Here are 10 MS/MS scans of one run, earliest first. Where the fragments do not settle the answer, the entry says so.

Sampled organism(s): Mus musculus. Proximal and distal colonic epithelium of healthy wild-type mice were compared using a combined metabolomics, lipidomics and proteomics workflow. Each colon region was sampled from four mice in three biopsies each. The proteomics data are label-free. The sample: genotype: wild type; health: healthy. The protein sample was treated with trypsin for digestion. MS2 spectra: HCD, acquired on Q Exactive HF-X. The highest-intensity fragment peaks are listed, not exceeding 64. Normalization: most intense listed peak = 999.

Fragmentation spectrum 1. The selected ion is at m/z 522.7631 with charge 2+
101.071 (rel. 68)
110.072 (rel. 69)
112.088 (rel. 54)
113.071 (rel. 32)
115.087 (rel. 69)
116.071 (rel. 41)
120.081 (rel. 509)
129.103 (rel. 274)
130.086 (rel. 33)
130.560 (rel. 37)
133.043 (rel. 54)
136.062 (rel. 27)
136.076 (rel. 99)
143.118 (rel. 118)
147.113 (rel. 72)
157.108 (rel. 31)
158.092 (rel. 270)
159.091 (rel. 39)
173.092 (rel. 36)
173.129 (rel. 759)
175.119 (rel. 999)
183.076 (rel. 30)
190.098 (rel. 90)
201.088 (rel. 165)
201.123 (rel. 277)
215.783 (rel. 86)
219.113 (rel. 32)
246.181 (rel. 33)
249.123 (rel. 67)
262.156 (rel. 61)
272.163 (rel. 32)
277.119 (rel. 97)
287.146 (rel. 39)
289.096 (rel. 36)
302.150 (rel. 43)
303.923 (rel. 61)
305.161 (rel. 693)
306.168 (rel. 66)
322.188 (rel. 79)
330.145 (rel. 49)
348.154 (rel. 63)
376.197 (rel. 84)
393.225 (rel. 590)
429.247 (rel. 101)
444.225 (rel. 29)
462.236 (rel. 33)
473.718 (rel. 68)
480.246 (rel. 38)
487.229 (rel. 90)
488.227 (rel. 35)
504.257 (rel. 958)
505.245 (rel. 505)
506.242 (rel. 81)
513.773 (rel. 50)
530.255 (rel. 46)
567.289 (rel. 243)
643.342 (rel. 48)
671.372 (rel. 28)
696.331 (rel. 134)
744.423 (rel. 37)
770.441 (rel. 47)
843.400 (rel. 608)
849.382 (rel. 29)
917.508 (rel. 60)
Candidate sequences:
#1 C[Carbamidomethyl]QILPEER - 60%
#2 TVFEYQTR via the M+1 peak - 15%
The evidence is split between these peptides.
Measured neutral mass: 1043.512 Da
Interpreted peaks for the first candidate:
101.071	imm. Q
112.088	imm. R-17
133.043	a1
157.108	y1-18
158.092	y1-17
175.119	y1
289.096	b2
530.255	y4
643.342	y5
Likely co-fragmented peptide: KFVEIPGQK/2 at m/z 523.31, with y1 147.113, y4 429.247, y6 671.372, y7 770.441, y8 917.508

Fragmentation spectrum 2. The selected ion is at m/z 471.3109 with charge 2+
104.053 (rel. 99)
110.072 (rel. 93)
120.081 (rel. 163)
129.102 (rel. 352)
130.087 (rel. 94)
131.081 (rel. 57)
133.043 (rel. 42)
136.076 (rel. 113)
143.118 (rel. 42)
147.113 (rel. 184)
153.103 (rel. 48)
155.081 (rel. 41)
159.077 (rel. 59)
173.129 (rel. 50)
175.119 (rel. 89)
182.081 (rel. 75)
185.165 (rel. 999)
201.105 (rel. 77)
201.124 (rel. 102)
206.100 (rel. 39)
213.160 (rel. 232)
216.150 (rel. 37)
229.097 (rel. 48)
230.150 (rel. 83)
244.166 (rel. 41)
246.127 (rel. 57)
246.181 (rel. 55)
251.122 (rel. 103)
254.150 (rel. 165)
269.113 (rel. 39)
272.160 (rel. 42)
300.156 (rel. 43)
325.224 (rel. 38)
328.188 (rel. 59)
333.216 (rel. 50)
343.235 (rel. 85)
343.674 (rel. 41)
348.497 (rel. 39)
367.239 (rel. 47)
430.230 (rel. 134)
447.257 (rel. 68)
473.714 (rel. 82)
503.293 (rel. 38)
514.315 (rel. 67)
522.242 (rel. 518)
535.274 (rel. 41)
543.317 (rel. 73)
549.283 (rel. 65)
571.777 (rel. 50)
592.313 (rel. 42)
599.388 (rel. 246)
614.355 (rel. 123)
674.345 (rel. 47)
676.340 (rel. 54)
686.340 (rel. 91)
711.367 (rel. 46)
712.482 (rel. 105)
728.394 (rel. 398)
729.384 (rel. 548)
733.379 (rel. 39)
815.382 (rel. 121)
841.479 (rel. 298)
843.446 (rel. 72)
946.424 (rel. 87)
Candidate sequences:
#1 TKLPLTLR - 85%
Mods: none; Monoisotopic mass: 940.6070 Da; Precursor mass error: +0.3 ppm; Explained intensity: 7%; Measured neutral mass: 940.607 Da
Interpreted peaks:
175.119	y1
230.150	b2
325.224	b3-18
343.235	b3
599.388	y5
Likely co-fragmented peptide: ASLVPMEHC[Carbamidomethyl]ITR/3 at m/z 471.91, with b2 159.077, b3 272.160, y4 549.283, y5 686.340, y6 815.382, y7 946.424

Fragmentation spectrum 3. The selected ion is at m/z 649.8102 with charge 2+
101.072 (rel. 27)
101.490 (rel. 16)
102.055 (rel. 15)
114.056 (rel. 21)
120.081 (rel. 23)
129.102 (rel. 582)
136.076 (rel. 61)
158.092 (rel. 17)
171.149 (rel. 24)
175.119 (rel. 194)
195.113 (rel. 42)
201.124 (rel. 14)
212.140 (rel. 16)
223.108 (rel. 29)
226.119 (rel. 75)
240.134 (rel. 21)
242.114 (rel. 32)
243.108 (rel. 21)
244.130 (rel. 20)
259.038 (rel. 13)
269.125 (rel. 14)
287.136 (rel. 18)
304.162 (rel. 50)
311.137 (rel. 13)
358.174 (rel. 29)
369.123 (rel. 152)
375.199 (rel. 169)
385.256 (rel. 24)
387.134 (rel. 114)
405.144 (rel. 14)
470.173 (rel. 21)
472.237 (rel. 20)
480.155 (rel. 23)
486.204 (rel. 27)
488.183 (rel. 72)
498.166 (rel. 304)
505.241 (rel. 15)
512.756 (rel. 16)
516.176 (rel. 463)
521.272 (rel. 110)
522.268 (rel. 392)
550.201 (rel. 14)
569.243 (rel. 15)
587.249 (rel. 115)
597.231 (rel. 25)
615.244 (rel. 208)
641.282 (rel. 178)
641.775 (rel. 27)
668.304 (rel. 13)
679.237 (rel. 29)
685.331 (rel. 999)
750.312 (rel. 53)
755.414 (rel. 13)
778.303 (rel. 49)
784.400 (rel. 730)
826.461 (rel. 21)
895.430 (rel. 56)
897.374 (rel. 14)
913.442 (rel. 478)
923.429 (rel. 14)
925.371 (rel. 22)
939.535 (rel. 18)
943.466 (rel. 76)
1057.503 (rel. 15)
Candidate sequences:
#1 [Acetyl]-AQNPSNMEPLR - 90%
Mods: acetylation on the N-terminus; Monoisotopic mass: 1297.6085 Da; Precursor mass error: -2.0 ppm; Explained intensity: 7%; Measured neutral mass: 1297.606 Da
Interpreted peaks:
101.072	imm. Q
102.055	imm. E
114.056	b1
158.092	y1-17
175.119	y1
242.114	b2
385.256	y3
472.237	y8^2
943.466	y8
1057.503	y9

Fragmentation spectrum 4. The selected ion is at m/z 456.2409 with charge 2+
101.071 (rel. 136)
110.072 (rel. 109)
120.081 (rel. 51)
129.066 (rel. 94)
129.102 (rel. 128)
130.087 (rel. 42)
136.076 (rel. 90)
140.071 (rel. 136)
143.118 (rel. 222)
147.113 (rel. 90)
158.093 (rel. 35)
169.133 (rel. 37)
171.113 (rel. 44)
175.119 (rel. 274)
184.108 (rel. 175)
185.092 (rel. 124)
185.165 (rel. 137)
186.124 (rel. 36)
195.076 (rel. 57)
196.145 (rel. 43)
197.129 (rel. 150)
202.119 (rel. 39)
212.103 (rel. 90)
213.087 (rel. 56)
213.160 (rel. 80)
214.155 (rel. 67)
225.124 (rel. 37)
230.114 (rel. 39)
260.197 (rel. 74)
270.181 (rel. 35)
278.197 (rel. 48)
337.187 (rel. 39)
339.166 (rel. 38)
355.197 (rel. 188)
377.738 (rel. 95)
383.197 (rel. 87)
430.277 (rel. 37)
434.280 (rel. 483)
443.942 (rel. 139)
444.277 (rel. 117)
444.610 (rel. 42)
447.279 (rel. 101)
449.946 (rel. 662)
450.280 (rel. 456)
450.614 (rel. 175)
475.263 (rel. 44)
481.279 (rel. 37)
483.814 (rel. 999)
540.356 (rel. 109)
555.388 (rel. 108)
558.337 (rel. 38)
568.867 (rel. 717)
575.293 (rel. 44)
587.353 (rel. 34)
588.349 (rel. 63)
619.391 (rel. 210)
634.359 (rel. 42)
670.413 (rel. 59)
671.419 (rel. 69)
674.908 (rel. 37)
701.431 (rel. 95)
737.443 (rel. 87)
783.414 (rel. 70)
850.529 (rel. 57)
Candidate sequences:
#1 GAGGTFVFR - 90%
Mods: none; Monoisotopic mass: 910.4661 Da; Precursor mass error: +1.3 ppm; Explained intensity: 8%; Measured neutral mass: 910.467 Da
Interpreted peaks:
101.071	a2
120.081	imm. F
129.066	b2
158.093	a3
175.119	y1
783.414	y7

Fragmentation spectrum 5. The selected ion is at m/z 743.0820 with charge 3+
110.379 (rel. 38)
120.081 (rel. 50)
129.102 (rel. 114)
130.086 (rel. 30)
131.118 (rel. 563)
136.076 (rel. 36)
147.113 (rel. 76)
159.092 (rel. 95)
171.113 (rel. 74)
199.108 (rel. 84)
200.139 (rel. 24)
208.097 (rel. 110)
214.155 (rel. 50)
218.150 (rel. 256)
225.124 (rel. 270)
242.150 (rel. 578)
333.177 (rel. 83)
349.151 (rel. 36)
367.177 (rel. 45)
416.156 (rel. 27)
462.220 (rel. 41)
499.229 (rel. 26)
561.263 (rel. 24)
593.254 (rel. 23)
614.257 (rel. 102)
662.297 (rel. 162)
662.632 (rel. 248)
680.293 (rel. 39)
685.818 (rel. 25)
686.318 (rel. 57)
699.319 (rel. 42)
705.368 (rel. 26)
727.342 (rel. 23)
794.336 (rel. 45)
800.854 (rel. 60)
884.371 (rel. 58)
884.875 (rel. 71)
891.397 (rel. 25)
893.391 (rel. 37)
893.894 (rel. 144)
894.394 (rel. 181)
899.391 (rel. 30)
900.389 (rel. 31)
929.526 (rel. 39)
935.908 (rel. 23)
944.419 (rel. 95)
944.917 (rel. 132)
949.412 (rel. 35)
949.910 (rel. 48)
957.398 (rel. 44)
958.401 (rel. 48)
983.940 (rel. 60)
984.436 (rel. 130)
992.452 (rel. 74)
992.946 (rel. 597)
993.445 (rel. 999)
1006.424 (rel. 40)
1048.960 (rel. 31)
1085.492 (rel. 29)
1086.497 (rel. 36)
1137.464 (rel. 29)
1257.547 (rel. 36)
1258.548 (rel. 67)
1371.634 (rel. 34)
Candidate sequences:
#1 KVNRIPLDAYQPYLGPGTPK - 60%
#2 FIKEHILERSPMNVTNVAK via the M+1 peak - 5%
The evidence is split between these peptides.
Measured neutral mass: 2226.224 Da
Interpreted peaks for the first candidate:
129.102	y1-18
130.086	y1-17
136.076	imm. Y
147.113	y1
929.526	y9
Likely co-fragmented peptide: LQPTWNDLGDKYNSMEDAK/3 at m/z 742.35, with y2 218.150, b2 242.150, y3 333.177, y4 462.220, y6 680.293, y7 794.336, y8 957.398, y9 1085.492, y11 1257.547

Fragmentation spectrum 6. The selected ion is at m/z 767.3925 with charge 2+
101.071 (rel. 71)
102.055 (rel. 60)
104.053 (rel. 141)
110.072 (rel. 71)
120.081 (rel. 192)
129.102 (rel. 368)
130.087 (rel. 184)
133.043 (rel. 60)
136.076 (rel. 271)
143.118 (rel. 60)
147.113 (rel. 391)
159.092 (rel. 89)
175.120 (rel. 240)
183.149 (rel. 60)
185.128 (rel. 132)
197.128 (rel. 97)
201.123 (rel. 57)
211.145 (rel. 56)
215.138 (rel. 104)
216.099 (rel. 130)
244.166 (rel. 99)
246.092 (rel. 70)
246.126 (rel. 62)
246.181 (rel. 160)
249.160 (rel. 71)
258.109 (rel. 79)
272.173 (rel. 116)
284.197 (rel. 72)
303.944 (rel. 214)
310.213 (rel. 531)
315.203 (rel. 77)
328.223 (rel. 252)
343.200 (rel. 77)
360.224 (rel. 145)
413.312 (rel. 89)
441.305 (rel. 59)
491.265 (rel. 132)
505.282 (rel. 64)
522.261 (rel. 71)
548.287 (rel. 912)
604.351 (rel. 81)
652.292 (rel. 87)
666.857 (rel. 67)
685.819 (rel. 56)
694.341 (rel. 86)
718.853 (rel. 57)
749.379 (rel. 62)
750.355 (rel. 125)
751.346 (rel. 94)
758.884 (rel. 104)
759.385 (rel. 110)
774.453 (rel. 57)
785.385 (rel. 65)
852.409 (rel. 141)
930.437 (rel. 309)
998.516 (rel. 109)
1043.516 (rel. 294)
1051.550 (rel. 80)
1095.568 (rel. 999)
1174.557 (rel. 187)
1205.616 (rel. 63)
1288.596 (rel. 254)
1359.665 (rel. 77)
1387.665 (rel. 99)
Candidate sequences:
#1 [Gln->pyro-Glu]-QLREYQELMNVK - 90%
Mods: cyclisation to pyroglutamate on the N-terminus; Monoisotopic mass: 1532.7657 Da; Precursor mass error: +3.1 ppm; Explained intensity: 39%; Measured neutral mass: 1532.770 Da
Interpreted peaks:
101.071	imm. Q
102.055	imm. E
104.053	imm. M
129.102	y1-18
130.087	y1-17
136.076	imm. Y
147.113	y1
197.128	a2
246.181	y2
343.200	y3-17
360.224	y3
491.265	y4
522.261	b8^2
604.351	y5
685.819	b11-17^2
694.341	b11^2
758.884	precursor-17^2
759.385	precursor-17^2+i
930.437	b7
1043.516	b8
1174.557	b9
1288.596	b10
1359.665	a11
1387.665	b11

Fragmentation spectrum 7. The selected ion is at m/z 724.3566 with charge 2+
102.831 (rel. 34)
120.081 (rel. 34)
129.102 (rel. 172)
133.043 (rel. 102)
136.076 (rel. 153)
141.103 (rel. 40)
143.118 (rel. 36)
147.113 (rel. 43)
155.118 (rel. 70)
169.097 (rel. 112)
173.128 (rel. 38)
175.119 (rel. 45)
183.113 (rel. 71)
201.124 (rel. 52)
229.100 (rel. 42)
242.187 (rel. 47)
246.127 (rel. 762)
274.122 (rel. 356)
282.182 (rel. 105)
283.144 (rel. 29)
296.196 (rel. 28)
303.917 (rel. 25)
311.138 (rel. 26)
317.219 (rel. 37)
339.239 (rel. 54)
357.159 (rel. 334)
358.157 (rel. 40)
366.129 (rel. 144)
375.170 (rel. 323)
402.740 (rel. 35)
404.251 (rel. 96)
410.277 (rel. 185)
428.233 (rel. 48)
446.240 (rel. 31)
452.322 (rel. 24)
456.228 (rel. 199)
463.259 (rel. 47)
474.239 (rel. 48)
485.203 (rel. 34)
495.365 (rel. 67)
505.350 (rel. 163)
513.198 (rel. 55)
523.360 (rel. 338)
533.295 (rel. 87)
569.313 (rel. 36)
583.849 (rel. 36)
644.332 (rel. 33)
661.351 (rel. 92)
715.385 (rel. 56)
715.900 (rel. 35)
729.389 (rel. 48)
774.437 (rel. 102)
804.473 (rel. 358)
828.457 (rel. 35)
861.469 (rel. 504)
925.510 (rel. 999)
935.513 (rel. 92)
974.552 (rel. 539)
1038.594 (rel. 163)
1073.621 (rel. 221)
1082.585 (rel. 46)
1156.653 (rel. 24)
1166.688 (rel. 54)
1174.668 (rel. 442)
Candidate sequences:
#1 SDYFMPFSIGKR - 90%
Mods: none; Monoisotopic mass: 1446.6966 Da; Precursor mass error: +1.4 ppm; Explained intensity: 11%; Measured neutral mass: 1446.699 Da
Interpreted peaks:
120.081	imm. F
136.076	imm. Y
175.119	y1
366.129	b3
402.740	y7^2
485.203	a4
513.198	b4
804.473	y7
935.513	y8
1082.585	y9
Likely co-fragmented peptide: C[Carbamidomethyl]LTVLSLQESGLK/2 at m/z 724.40, with y1 147.113, b2 274.122, y3 317.219, b3 375.170, y4 404.251, b4 474.239, y5 533.295, y6 661.351, y7 774.437, y8 861.469, y9 974.552, y10 1073.621, y11 1174.668

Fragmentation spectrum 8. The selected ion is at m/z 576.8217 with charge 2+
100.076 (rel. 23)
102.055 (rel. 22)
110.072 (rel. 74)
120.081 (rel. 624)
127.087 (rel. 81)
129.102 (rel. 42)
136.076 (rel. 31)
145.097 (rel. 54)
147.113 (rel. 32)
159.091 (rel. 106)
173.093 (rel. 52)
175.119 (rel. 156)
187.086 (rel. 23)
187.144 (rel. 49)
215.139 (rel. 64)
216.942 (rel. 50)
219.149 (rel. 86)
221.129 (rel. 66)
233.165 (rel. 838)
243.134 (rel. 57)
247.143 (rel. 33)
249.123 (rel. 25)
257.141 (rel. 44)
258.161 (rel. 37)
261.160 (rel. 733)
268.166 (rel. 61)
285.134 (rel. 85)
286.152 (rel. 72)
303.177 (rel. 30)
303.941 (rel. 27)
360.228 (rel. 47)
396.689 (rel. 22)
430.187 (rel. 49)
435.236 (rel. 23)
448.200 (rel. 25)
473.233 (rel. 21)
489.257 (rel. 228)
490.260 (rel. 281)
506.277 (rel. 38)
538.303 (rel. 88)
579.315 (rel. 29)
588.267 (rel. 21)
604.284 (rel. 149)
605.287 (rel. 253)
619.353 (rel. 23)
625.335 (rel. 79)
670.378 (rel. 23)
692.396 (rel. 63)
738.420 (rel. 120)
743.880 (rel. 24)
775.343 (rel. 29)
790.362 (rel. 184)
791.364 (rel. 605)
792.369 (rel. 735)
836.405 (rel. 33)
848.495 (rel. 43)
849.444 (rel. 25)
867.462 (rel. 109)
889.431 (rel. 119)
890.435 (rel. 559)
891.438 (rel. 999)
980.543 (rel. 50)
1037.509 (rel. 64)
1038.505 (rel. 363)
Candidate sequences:
#1 ATLEISPFFK - 90%
Mods: none; Monoisotopic mass: 1151.6227 Da; Precursor mass error: +5.4 ppm; Explained intensity: 15%; Measured neutral mass: 1151.629 Da
Interpreted peaks:
102.055	imm. E
120.081	imm. F
129.102	y1-18
145.097	a2
147.113	y1
173.093	b2
268.166	b3-18
538.303	y4
625.335	y5
738.420	y6
849.444	y7-18
867.462	y7
980.543	y8
Likely co-fragmented peptide: IFVWDWQR/2 at m/z 575.30, with y1 175.119, b2 261.160, y2 303.177, b3 360.228, y3 489.257, y4 604.284, y5 790.362, y6 889.431

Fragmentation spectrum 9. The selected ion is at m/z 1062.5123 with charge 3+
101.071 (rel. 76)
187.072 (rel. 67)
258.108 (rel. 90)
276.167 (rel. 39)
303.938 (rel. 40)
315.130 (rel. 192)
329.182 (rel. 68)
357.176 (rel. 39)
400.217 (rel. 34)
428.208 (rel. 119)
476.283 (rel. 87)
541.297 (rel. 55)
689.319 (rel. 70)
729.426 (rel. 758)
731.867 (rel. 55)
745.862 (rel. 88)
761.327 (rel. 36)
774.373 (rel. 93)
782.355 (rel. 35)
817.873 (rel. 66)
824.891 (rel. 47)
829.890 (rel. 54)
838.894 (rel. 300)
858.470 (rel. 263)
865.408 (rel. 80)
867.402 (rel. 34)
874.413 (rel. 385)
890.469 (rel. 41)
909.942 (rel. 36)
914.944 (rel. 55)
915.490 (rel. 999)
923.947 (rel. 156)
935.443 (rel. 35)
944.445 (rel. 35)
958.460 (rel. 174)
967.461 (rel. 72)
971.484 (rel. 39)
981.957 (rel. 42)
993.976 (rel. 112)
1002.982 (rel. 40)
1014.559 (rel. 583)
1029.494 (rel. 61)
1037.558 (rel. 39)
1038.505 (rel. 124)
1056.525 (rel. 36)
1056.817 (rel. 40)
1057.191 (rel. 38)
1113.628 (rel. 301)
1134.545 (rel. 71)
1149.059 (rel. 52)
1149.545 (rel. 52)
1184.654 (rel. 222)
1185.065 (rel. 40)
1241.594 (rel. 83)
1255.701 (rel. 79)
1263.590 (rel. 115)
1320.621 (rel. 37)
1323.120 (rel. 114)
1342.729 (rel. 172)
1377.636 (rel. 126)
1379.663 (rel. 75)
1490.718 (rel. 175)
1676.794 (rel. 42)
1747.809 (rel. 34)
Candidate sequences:
#1 DAQILYNAGENKWGTDEDKFTEVLC[Carbamidomethyl]LR - 90%
Mods: carbamidomethylation on C25; Monoisotopic mass: 3184.5135 Da; Precursor mass error: +0.5 ppm; Explained intensity: 15%; Measured neutral mass: 3184.515 Da
Interpreted peaks:
101.071	imm. Q
187.072	b2
315.130	b3
400.217	a4
428.208	b4
541.297	b5
890.469	y7
944.445	b17-18^2
1037.558	y8
1056.525	precursor-18^3
1056.817	precursor-17^3
1149.059	y19^2
1241.594	y21^2
1263.590	b22^2
1323.120	y22^2
1379.663	y23^2

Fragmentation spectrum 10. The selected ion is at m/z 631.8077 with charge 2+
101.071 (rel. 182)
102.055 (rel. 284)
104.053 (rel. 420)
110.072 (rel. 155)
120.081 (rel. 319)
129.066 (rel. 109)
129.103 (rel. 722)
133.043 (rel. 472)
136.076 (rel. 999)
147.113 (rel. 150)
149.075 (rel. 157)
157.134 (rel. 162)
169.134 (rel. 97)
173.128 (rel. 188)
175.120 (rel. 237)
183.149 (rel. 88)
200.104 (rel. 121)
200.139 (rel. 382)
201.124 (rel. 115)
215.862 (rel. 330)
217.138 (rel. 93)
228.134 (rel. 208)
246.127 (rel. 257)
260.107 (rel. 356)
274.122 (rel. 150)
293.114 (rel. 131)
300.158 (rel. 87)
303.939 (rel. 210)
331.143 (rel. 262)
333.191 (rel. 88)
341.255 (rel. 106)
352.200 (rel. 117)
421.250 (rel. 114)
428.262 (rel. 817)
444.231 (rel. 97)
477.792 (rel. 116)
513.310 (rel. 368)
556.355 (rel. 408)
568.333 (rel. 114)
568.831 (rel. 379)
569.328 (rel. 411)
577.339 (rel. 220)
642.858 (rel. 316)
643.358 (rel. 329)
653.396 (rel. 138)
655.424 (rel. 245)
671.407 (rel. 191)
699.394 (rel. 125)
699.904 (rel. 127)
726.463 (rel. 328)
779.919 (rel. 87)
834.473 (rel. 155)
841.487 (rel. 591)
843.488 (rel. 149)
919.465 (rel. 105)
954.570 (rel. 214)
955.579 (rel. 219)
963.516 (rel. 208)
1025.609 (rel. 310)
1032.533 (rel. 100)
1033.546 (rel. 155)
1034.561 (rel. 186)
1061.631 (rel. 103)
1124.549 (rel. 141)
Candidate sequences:
#1 EDVMNILDWK - 90%
Mods: none; Monoisotopic mass: 1261.6013 Da; Precursor mass error: -0.3 ppm; Explained intensity: 12%; Measured neutral mass: 1261.601 Da
Interpreted peaks:
102.055	a1
104.053	imm. M
129.103	y1-18
147.113	y1
333.191	y2
919.465	y7